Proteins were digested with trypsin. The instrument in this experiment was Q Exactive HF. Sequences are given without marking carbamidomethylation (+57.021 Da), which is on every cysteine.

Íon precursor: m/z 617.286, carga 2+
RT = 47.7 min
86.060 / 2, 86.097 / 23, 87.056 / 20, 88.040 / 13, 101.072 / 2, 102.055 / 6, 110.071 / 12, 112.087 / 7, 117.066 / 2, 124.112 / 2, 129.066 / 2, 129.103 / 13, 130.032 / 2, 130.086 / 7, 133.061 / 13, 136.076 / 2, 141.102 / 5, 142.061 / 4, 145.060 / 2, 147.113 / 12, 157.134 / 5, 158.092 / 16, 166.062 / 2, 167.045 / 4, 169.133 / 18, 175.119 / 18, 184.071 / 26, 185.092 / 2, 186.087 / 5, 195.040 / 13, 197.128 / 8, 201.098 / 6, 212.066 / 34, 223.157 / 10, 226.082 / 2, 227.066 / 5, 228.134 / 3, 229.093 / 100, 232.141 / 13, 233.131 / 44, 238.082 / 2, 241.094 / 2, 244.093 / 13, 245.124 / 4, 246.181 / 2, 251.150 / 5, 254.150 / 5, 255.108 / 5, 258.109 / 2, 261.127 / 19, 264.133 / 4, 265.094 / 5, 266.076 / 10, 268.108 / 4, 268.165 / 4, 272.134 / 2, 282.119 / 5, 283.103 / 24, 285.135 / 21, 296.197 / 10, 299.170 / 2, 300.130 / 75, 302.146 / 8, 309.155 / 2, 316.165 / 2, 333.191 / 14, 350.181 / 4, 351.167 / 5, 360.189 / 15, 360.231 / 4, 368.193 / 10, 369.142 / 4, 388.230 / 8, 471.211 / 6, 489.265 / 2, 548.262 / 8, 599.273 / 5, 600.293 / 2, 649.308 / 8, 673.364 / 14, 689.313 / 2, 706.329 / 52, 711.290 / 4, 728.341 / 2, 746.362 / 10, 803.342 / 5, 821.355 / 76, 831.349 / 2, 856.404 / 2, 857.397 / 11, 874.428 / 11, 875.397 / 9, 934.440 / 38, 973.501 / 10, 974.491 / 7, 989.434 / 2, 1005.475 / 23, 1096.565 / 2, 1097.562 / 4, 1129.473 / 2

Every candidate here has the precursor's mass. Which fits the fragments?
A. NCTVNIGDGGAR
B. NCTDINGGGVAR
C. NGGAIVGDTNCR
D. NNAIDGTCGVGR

D = NNAIDGTCGVGR. A count of matched b and y ions gives 1 for A, 1 for B, 6 for C and 11 for D.

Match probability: 99%
Labelled peaks:
  175.12 y1
  232.14 y2
  388.23 y4
  548.26 y5
  649.31 y6
  706.33 y7
  821.36 y8
  934.44 y9
  1005.48 y10
  229.09 b2
  300.13 b3
  158.09 y1-NH3
  803.34 y8-H2O
  212.07 b2-NH3
  282.12 b3-H2O
  283.10 b3-NH3
  87.06 a1
  201.10 a2
  272.13 a3
  186.09 int. NA
  299.17 int. NAI
  86.10 L/I immonium
  88.04 D immonium
  112.09 R-NH3 immonium